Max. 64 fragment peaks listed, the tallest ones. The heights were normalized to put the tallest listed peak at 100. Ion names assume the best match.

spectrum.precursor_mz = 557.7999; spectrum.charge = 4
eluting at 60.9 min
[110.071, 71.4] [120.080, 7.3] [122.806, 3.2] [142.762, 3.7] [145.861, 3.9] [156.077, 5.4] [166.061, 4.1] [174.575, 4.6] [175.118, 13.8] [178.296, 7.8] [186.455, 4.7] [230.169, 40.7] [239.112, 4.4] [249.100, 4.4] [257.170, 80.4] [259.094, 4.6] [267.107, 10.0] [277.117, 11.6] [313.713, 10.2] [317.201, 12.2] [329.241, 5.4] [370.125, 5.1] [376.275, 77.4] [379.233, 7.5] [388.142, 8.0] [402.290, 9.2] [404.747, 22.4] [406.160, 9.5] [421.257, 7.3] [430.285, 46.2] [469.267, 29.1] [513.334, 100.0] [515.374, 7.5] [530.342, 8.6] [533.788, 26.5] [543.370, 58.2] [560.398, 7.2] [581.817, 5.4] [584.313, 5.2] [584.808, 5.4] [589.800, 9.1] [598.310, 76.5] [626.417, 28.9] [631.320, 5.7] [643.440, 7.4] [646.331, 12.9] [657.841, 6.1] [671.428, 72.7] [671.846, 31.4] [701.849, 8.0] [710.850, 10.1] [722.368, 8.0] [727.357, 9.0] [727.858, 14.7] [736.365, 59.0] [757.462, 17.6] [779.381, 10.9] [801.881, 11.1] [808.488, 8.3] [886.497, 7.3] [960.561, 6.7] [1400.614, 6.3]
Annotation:
- y2, 513.33
- y2 2+, 257.17
- y1, 376.28
- b8 2+, 598.31
- b4, 671.43
- imm H, 110.07
- b10 2+, 736.37
- b3, 543.37
- b2, 430.29
- tag ion, 230.17
- b9 2+, 671.85
- b6 2+, 469.27
- y3, 626.42
- b7 2+, 533.79
- b5 2+, 404.75
- y4, 757.46
- b10-NH3 2+, 727.86
- y8 2+, 646.33
- b1, 317.20
- int. EF, 277.12
- b11 2+, 801.88
- y10 2+, 779.38
- y3 2+, 313.71
- y9 2+, 710.85
- int. HE, 267.11
- int. EEF, 406.16
- a2, 402.29
- b8-NH3 2+, 589.80
- b10-H2O 2+, 727.36
- b5, 808.49
- y9-H2O 2+, 701.85
- y4 2+, 379.23
- a3, 515.37
- imm F, 120.08
- y5, 886.50
- int. EE, 259.09
- int. HE-CO, 239.11
- int. HE-H2O, 249.10
Interpretation: (tmt)-SIIQHEEEFEMLHK(tmt) - 99%
PTMs: a TMT 6/10/11-plex tag on the N-terminus and a TMT 6/10/11-plex tag on K14
Chemical formula: C94[13C]8H160N22[15N]2O29S
Error: -0.4 ppm
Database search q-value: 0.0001
Observed mass: 2227.170 Da

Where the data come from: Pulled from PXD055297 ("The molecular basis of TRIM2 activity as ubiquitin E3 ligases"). Species listed for the study: Homo sapiens and Mus musculus. Experimental condition: method: TMT isobaric labelling, high pH reversed-phase fractionation, nanoLC-MS/MS DDA; fraction: fraction 11. Enzyme: trypsin. Peptide fragmentation: HCD.